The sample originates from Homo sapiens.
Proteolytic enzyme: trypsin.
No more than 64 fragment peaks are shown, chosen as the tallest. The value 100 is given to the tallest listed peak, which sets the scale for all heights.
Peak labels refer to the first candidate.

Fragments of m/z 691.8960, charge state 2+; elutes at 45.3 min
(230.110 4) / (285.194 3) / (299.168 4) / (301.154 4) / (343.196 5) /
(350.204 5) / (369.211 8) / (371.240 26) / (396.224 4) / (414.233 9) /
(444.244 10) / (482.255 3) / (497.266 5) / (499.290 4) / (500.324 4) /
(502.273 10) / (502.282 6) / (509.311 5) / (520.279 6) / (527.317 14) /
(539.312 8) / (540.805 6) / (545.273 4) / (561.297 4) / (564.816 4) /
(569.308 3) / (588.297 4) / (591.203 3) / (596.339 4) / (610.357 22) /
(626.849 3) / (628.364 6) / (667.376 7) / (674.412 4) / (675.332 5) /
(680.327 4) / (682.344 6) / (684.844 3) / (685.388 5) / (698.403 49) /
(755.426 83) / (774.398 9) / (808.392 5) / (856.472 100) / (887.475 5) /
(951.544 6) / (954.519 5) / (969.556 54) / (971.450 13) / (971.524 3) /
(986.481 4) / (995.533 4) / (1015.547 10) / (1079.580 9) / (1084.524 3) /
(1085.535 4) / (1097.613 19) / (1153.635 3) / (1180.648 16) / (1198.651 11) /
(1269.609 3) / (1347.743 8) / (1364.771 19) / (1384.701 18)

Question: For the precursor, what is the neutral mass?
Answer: Take the m/z, subtract 1.00728, multiply what remains by 2, and you get 1381.777 Da.

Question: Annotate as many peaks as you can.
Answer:
371.24: y3 +PVR
502.28: y4 +M
698.40: y6 +PV
755.43: y7 +G
856.47: y8 +T
969.56: y9 +L
1097.61: y10 +Q
1198.65: y11 +T
414.23: b4
527.32: b5 +L
628.36: b6 +T
685.39: b7 +G
951.54: y9-H2O
1180.65: y11-H2O
396.22: b4-H2O
509.31: b5-H2O
610.36: b6-H2O
667.38: b7-H2O
995.53: b10-NH3
343.20: TQL internal
369.21: LTGP internal
444.24: TQLT internal

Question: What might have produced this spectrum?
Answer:
1. LATQLTGPVMPVR: 0.99

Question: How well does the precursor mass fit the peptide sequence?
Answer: By calculation the m/z is 691.8949, which means an error of +1.7 ppm.

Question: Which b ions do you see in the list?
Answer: b4, b5, b6 and b7.

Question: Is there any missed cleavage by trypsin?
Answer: None.

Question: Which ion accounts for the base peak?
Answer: m/z 856.472 corresponds to y8, i.e. the last 8 residues (TGPVMPVR), charge 1+.